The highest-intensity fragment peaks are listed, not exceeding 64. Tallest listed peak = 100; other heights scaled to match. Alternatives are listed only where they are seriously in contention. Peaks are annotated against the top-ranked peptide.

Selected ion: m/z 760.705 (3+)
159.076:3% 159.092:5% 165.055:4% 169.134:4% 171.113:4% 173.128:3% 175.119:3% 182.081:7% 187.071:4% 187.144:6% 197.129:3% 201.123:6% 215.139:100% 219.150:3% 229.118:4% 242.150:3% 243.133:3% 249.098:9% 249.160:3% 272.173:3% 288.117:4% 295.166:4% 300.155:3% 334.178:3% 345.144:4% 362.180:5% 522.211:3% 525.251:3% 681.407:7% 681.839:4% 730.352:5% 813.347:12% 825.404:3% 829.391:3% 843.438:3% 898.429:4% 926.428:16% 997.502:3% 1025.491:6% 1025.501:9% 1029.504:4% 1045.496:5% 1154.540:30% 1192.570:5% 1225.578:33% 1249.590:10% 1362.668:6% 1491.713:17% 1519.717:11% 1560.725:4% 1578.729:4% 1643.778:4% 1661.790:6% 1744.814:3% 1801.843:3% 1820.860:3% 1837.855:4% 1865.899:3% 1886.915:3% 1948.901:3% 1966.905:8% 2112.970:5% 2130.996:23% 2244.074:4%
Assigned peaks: 215.139 y2 +PV, 730.352 b6, 843.438 b7 +L, 1045.496 b9 +SD, 1192.570 b10 +F, 1249.590 b11 +G, 1362.668 b12 +L, 681.839 b12++, 1491.713 b13 +E, 1837.855 b17, 1966.905 b18 +E, 197.129 y2-H2O, 1560.725 b14-H2O, 1661.790 b15-H2O, 1948.901 b18-H2O, 288.117 TGE internal, 300.155 GLE internal
Proposed peptide: KTFSHELSDFGLESTTGEVPV - 0.99
Modifications: none
Monoisotopic mass: 2279.0958 Da
Explained intensity: 39%
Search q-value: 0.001
Observed mass: 2279.093 Da
Termini: one end was not made by the enzyme

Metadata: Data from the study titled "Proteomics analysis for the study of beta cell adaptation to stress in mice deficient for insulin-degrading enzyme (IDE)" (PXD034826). The specimen is from Mus musculus. Sample details: strain: NOD; material: pancreatic islets. Enzymatic digestion was performed using trypsin. The peptides were measured on timsTOF. Note that fragments of known charge are reported as if singly charged.